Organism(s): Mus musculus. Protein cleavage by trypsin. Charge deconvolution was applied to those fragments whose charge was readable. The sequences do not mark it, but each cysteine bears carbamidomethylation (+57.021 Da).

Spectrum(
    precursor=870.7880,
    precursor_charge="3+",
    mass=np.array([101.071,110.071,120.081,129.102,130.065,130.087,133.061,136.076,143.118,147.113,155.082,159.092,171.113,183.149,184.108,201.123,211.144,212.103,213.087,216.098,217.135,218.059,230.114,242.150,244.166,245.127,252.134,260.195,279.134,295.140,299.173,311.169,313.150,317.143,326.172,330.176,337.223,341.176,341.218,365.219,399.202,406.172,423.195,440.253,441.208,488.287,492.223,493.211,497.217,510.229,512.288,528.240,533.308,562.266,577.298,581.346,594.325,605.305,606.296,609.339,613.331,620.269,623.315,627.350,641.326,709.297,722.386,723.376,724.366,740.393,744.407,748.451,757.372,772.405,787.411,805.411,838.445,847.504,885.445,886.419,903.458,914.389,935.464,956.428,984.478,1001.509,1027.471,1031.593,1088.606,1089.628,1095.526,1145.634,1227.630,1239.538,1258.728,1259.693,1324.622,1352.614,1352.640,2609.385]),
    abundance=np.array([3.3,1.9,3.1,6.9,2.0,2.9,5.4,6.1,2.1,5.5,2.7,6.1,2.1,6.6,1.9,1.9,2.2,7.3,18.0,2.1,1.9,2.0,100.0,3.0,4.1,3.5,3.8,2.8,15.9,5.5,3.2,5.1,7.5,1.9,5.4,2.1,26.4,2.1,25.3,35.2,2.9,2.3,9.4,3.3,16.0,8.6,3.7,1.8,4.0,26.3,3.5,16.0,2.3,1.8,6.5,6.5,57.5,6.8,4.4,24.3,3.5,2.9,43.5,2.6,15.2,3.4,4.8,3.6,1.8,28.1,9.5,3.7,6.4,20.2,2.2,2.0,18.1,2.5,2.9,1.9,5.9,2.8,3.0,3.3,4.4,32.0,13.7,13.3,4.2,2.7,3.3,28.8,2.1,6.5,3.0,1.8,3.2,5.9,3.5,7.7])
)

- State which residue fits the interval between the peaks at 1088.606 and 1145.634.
  The spacing comes out at 57.028. That corresponds to glycine (G), residue mass 57.021.

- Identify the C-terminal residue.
  Lysine (K)

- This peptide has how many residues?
  The peptide is 24 residues long.

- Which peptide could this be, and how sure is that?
  LKECPPCAAPDLLGGPSVFIFPPK, 99%

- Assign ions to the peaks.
  147.113 (y(1)) | 244.166 (y(2)) | 341.218 (y(3)) | 171.113 (y(3)++) | 488.287 (y(4)) | 748.451 (y(6)) | 847.504 (y(7)) | 1031.593 (y(9)) | 1088.606 (y(10)) | 1145.634 (y(11)) | 1258.728 (y(12)) | 956.428 (b(8)) | 1027.471 (b(9)) | 1239.538 (b(11)) | 620.269 (b(11)++) | 1352.640 (b(12)) | 129.102 (y(1)-H2O) | 130.087 (y(1)-NH3) | 724.366 (b(13)-H2O++) | 120.081 (immonium F)

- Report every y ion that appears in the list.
  y1, y2, y3, y4, y6, y7, y9, y10, y11 and y12.

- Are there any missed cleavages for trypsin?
  1, C-terminal to K2.